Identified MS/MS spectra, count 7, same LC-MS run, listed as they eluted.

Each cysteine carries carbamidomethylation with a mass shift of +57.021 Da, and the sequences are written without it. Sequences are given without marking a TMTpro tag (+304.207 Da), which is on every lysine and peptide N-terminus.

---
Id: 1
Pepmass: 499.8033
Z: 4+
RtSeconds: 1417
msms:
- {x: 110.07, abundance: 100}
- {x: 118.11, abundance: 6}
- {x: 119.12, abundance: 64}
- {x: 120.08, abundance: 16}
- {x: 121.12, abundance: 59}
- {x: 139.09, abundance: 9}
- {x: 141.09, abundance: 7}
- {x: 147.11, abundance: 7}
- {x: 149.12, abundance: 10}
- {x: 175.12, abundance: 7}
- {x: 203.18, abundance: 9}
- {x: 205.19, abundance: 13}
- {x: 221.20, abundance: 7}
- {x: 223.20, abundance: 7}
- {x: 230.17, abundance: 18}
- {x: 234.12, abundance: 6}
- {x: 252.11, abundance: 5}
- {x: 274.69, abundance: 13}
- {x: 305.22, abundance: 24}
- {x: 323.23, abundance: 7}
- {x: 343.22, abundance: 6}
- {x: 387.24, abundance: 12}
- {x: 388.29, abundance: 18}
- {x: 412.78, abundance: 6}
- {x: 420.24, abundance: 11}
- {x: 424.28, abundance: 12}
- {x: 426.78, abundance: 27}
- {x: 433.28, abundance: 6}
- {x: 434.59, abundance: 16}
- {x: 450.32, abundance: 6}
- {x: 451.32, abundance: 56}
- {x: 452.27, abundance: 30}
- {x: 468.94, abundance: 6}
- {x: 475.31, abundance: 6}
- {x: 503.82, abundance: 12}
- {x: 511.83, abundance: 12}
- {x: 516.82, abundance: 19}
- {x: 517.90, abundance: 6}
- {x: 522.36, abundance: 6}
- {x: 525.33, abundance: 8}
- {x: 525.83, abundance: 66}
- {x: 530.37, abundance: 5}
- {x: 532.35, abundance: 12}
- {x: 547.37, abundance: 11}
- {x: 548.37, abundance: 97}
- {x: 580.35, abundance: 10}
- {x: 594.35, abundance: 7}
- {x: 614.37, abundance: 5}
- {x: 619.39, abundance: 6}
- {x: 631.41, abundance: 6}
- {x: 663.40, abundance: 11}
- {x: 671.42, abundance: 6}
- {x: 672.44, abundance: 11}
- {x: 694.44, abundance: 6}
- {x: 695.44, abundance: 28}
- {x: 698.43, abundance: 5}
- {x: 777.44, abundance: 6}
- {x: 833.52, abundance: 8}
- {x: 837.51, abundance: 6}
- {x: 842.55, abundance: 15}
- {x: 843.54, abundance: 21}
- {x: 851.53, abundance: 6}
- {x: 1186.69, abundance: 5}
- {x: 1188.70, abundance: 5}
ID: DKPTHNFPK 99%
Interpreted peaks:
mz,ion
451.32,y1
548.37,y2
274.69,y2^2
695.44,y3
420.24,b1
426.78,b2^2
475.31,b3^2
525.83,b4^2
594.35,b5^2
434.59,b6^3
530.37,y2-H2O
516.82,b4-H2O^2
252.11,internal-HN
631.41,internal-KPT
110.07,H immonium
120.08,F immonium
305.22,intact tag

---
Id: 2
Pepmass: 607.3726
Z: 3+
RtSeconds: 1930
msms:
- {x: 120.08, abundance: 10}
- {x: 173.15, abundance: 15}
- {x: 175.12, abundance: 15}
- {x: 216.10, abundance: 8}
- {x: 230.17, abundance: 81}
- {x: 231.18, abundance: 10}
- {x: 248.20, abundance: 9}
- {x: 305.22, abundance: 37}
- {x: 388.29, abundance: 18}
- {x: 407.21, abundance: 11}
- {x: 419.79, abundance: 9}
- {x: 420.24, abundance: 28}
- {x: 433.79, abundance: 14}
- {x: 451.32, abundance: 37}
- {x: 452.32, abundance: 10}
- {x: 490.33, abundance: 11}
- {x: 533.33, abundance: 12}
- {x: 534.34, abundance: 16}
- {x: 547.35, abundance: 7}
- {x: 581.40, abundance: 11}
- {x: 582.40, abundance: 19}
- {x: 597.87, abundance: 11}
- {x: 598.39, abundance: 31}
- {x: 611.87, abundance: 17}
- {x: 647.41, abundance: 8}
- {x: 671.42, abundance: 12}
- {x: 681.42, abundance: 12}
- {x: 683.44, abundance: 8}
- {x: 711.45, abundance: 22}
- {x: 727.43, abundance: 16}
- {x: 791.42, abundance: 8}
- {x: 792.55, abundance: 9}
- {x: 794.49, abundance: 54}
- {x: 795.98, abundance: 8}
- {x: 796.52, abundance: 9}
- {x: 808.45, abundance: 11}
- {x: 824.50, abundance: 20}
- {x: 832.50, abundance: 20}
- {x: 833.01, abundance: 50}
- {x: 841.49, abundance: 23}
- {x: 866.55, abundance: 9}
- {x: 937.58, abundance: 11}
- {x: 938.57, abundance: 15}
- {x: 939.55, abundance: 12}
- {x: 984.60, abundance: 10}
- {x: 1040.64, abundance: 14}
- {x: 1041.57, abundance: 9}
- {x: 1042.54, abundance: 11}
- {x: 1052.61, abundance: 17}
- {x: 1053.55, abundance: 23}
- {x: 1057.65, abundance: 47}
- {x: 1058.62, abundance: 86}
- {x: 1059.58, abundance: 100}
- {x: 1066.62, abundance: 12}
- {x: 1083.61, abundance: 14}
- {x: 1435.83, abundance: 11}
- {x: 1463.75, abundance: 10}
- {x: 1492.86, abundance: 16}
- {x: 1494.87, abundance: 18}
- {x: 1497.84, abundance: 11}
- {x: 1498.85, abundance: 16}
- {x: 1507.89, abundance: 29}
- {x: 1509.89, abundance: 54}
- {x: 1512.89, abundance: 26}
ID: KELNEFK 90%
Interpreted peaks:
mz,ion
451.32,y1
598.39,y2
727.43,y3
841.49,y4
1083.61,y6
866.55,b2
433.79,b2^2
490.33,b3^2
547.35,b4^2
611.87,b5^2
120.08,F immonium
305.22,intact tag

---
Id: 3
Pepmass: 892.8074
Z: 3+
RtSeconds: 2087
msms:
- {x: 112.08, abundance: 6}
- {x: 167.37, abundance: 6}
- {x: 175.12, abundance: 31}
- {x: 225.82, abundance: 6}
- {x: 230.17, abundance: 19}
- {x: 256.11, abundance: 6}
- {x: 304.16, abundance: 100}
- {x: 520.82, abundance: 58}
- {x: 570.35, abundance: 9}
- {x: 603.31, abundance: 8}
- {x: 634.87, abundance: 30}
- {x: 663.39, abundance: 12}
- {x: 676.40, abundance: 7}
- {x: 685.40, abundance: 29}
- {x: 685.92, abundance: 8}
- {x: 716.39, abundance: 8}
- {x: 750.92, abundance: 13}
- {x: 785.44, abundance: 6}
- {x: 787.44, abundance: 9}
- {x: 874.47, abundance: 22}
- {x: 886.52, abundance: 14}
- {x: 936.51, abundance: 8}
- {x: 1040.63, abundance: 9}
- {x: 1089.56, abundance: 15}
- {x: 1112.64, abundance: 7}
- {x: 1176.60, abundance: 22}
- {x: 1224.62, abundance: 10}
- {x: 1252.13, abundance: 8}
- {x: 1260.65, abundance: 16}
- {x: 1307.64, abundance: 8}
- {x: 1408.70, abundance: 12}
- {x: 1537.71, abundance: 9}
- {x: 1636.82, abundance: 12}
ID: KTSDVETMSSQSALALDER 99%
Interpreted peaks:
mz,ion
175.12,y1
304.16,y2
603.31,y5
716.39,y6
787.44,y7
874.47,y8
1089.56,y10
1176.60,y11
1307.64,y12
1408.70,y13
1537.71,y14
1636.82,y15
1040.63,b4
520.82,b4^2
570.35,b5^2
634.87,b6^2
685.40,b7^2
750.92,b8^2
676.40,b7-H2O^2
785.44,b9-H2O^2
936.51,b12-H2O^2

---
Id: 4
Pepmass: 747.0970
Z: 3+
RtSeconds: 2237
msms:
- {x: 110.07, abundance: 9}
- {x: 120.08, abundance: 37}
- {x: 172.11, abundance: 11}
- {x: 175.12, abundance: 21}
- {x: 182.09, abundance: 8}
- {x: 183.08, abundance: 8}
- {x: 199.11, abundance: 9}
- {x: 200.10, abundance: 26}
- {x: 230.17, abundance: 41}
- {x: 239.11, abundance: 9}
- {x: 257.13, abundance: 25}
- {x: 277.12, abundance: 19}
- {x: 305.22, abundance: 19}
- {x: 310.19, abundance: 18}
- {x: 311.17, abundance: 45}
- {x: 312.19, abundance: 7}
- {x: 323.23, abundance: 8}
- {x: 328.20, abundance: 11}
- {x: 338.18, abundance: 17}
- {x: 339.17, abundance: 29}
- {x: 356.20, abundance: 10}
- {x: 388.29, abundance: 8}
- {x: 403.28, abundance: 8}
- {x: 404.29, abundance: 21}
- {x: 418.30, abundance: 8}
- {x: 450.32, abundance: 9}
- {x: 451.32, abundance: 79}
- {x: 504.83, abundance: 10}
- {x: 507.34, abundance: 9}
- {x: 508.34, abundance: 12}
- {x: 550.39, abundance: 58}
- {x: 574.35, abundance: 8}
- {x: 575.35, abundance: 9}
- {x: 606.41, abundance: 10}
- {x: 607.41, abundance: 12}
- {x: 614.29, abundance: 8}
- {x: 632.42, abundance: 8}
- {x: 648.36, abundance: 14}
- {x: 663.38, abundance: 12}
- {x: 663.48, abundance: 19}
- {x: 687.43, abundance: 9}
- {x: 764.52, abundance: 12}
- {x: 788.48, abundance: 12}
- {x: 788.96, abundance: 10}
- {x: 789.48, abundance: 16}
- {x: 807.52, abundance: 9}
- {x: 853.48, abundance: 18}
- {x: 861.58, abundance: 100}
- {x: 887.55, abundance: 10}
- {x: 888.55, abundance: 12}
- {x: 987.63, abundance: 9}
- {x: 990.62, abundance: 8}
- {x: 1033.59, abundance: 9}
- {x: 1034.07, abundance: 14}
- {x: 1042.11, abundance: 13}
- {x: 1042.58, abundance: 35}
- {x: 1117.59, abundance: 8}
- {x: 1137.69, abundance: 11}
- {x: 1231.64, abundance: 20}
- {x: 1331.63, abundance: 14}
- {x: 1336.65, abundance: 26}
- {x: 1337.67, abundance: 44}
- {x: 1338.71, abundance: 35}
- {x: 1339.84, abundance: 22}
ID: RKDNPIEDELVFR 90%
Interpreted peaks:
mz,ion
175.12,y1
663.38,y5
1117.59,y9
1231.64,y10
504.83,b3^2
788.96,b8^2
853.48,b9^2
120.08,F immonium
305.22,intact tag
Probably co-isolated: VGNLTVVGK, 2+, precursor 747.98. Ions: y1 451.32, y2 508.34, b3 575.35, y3 607.41, b5 789.48, b6 888.55, b7 987.63

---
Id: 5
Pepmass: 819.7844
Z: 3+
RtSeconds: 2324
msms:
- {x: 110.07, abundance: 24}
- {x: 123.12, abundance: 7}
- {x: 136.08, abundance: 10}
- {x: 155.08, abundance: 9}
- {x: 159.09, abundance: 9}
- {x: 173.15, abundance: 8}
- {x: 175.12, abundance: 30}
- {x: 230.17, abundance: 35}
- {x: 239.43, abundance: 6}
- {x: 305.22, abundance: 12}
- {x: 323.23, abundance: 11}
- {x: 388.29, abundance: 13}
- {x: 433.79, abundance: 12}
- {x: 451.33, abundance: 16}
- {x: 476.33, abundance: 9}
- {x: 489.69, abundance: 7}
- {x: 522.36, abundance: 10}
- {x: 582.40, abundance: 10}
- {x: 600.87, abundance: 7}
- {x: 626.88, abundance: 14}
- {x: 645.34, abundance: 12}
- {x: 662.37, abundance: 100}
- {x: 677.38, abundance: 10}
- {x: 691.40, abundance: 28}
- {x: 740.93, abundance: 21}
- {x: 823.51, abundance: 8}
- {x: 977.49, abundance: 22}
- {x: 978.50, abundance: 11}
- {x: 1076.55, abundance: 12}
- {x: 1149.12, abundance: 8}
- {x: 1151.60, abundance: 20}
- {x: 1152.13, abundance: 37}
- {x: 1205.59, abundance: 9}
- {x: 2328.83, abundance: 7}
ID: KELSGEEVWEPGVAYR 90%
Interpreted peaks:
mz,ion
175.12,y1
662.37,y6
977.49,y8
1076.55,y9
1205.59,y10
433.79,b2^2
626.88,b6^2
691.40,b7^2
740.93,b8^2
645.34,y6-NH3
155.08,internal-PG
136.08,Y immonium
159.09,W immonium
305.22,intact tag

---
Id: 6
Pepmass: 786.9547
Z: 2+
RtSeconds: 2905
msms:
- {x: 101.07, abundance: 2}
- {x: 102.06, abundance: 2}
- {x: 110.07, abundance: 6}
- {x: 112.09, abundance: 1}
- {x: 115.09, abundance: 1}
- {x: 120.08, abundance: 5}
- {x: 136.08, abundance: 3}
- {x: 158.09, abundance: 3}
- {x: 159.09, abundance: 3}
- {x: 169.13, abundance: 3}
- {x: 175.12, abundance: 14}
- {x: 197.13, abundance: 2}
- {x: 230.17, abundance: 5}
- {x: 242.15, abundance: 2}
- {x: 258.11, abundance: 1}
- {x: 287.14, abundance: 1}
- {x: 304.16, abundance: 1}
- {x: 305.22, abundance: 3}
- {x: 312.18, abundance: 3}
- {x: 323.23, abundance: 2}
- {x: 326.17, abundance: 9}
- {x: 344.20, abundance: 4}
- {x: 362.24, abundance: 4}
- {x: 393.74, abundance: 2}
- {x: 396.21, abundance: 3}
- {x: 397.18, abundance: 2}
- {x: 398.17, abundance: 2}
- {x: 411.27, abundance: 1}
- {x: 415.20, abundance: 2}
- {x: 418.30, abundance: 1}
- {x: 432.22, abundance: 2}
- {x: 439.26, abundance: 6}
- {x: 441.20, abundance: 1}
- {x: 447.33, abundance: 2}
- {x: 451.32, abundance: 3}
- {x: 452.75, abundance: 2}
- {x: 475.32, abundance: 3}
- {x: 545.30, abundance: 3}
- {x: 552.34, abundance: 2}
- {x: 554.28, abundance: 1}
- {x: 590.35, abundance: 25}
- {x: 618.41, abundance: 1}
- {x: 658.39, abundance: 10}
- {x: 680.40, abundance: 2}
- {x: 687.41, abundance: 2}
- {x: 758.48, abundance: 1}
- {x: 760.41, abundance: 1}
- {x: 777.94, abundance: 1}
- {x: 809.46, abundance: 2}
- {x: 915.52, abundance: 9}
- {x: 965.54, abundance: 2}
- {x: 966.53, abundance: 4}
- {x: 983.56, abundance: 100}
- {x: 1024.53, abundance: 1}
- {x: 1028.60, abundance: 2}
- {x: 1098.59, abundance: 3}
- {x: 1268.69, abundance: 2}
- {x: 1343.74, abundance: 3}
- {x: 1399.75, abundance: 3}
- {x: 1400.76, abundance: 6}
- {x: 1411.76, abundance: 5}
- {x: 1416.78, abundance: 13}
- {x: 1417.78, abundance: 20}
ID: GLDPVEILQER 99%
Interpreted peaks:
mz,ion
175.12,y1
304.16,y2
432.22,y3
545.30,y4
658.39,y5
983.56,y8
1098.59,y9
362.24,b1
475.32,b2
590.35,b3
687.41,b4
915.52,b6
1028.60,b7
158.09,y1-NH3
287.14,y2-NH3
415.20,y3-NH3
965.54,y8-H2O
966.53,y8-NH3
447.33,a2
777.94,precursor-H2O^2
169.13,internal-PV-CO
197.13,internal-PV
242.15,internal-LQ
258.11,internal-QE
326.17,internal-LDP
439.26,internal-PVEI
441.20,internal-DPVE
552.34,internal-PVEIL
680.40,internal-PVEILQ
101.07,Q immonium
102.06,E immonium
112.09,R-NH3 immonium
305.22,intact tag

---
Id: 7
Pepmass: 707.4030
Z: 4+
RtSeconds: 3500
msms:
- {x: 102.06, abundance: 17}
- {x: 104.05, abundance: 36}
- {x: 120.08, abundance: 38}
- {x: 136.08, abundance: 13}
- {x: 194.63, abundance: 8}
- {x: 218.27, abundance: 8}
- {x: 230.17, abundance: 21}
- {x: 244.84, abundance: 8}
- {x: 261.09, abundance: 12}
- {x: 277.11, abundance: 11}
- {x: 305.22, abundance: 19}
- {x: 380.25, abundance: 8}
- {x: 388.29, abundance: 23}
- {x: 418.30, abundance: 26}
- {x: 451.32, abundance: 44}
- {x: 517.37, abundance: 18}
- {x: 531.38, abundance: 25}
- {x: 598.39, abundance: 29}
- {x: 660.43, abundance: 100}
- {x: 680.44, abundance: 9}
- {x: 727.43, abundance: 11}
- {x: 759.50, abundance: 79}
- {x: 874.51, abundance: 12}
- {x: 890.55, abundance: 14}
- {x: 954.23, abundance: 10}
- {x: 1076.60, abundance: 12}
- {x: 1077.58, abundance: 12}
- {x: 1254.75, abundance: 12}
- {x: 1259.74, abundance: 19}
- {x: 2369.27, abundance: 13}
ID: LLEVMEGVDKETFEFK 99%
Interpreted peaks:
mz,ion
451.32,y1
598.39,y2
727.43,y3
874.51,y4
418.30,b1
531.38,b2
660.43,b3
759.50,b4
890.55,b5
1076.60,b7
261.09,internal-ME
102.06,E immonium
104.05,M immonium
120.08,F immonium
305.22,intact tag

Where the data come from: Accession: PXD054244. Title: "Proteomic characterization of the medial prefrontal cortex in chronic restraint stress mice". The material is from Mus musculus. Sample details: material: medial prefrontal cortex. The digestion used trypsin. Tandem mass spectra were obtained on Orbitrap Fusion Lumos.